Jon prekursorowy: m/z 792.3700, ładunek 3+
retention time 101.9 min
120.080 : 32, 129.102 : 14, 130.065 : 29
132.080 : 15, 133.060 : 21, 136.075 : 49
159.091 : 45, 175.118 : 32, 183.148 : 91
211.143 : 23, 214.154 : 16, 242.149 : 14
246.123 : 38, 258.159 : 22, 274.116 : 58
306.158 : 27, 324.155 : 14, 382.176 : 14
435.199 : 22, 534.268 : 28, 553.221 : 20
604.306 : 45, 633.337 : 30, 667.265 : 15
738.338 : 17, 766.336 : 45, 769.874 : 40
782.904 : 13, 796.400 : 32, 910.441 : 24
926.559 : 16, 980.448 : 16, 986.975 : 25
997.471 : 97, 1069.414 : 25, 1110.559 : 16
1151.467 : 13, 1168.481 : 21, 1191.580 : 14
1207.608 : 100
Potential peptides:
1. SWEPPENDGGVPISNYVVEMR	0.99
Formula: C104H155N27O35S
Theoretical neutral mass: 2374.0900 Da
Mass error: -0.8 ppm
Share of listed intensity explained: 73%
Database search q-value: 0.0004
Species: Mus musculus
Order not fixed by the main ion series: S1-W2, P4-G10
Fragment assignments:
120.080 : 32 none, 129.102 : 14 none, 130.065 : 29 none
132.080 : 15 none, 133.060 : 21 none, 136.075 : 49 Y immonium
159.091 : 45 W immonium, 175.118 : 32 y1+, 183.148 : 91 PI-CO internal
211.143 : 23 PI internal, 214.154 : 16 none, 242.149 : 14 none
246.123 : 38 a2+, 258.159 : 22 none, 274.116 : 58 b2+
306.158 : 27 y2+, 324.155 : 14 EPP internal, 382.176 : 14 none
435.199 : 22 y3+, 534.268 : 28 y4+, 553.221 : 20 PPEND internal
604.306 : 45 y10++, 633.337 : 30 y5+, 667.265 : 15 none
738.338 : 17 none, 766.336 : 45 none, 769.874 : 40 none
782.904 : 13 none, 796.400 : 32 y6+, 910.441 : 24 y7+
926.559 : 16 none, 980.448 : 16 y8-NH3+, 986.975 : 25 y18++
997.471 : 97 y8+, 1069.414 : 25 b10+, 1110.559 : 16 y9+
1151.467 : 13 b11-NH3+, 1168.481 : 21 b11+, 1191.580 : 14 none
1207.608 : 100 y10+

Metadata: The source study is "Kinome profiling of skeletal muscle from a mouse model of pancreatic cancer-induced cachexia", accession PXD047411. Source organism: Mus musculus. Sample conditions: strain: C57BL/6J; material: quadriceps muscle; extract: multiplexed kinase inhibitor bead enrichment. Proteolysis was carried out with trypsin. Instrument: Q Exactive HF, HCD.